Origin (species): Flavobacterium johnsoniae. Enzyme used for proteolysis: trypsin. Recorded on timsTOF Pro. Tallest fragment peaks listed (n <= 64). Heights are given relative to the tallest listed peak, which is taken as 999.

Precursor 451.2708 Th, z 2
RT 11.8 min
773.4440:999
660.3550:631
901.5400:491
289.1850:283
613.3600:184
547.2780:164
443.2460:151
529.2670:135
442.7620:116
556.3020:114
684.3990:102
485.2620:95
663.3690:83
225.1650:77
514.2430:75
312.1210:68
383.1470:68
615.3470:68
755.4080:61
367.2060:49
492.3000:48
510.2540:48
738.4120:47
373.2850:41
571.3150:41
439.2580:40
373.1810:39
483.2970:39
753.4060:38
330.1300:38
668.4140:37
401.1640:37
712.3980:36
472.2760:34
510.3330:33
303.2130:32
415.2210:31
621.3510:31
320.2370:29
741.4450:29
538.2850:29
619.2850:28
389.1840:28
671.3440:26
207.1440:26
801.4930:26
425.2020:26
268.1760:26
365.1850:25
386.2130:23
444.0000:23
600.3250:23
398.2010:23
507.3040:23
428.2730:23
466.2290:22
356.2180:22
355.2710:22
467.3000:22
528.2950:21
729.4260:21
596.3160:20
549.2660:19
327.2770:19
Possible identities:
* KLIEEAAK (confidence 0.99)
Modifications: none; Calculated mass: 900.5280 Da; Error: -1.1 ppm; From protein: Multidrug transporter AcrB (BKM63_20015, A0A1J7BNS7)
Assigned peaks:
289.1850 → y3
312.1210 → EEA-H2O internal
327.2770 → a3
330.1300 → EEA internal
355.2710 → b3
356.2180 → LIE internal
442.7620 → parent-NH3++
485.2620 → LIEE internal
529.2670 → y5-H2O
547.2780 → y5
613.3600 → b5
660.3550 → y6
684.3990 → b6
738.4120 → b7-NH3
773.4440 → y7
901.5400 → parent